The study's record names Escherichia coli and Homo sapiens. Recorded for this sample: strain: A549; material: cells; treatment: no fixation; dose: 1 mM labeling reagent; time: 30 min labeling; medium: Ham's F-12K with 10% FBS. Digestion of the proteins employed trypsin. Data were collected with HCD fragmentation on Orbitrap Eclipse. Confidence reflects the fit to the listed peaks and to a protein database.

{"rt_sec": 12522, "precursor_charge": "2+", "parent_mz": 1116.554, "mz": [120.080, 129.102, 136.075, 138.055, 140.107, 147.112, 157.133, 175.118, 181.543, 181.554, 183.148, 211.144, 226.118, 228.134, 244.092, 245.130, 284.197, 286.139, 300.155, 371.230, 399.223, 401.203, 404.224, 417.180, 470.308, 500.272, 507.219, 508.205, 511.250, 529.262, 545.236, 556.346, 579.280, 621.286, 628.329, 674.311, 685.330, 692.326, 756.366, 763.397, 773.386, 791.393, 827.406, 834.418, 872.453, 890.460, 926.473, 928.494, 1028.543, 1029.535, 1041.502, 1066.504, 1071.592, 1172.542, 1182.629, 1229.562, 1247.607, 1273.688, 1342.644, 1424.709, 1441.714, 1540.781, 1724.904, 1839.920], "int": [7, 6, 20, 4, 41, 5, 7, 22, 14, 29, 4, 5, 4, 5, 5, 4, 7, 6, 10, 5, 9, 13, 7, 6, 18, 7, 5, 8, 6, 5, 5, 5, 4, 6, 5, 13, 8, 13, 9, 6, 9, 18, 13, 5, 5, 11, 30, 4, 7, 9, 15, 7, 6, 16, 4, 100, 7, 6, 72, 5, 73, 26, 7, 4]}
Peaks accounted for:
mz,ion
175.12,y1
685.33,y5
756.37,y6
827.41,y7
926.47,y8
1041.50,y9
1172.54,y10
1229.56,y11
1342.64,y12
1441.71,y13
1540.78,y14
1724.90,y15
1839.92,y16
508.21,b5
692.33,b6
791.39,b7
890.46,b8
674.31,b6-H2O
773.39,b7-H2O
872.45,b8-H2O
763.40,a7
284.20,internal K(+56.03)V
286.14,internal DVA
300.16,internal DK(+56.03)
399.22,internal DK(+56.03)V
401.20,internal TDK(+56.03)
417.18,internal IGMD
500.27,internal TDK(+56.03)V
120.08,imm. F
136.08,imm. Y
Rank 1: AGYTDK(+56.03)VVIGMDVAASEFFR - fairly confident
Modified residues: propionylation on K6 | Chemical formula: C101H154N24O31S | Theoretical neutral mass: 2231.0933 Da | Share of listed intensity explained: 68% | Organism: Homo sapiens | Precursor neutral mass: 2231.093 Da | Stretches of unproven order: A1-T4, S16-F19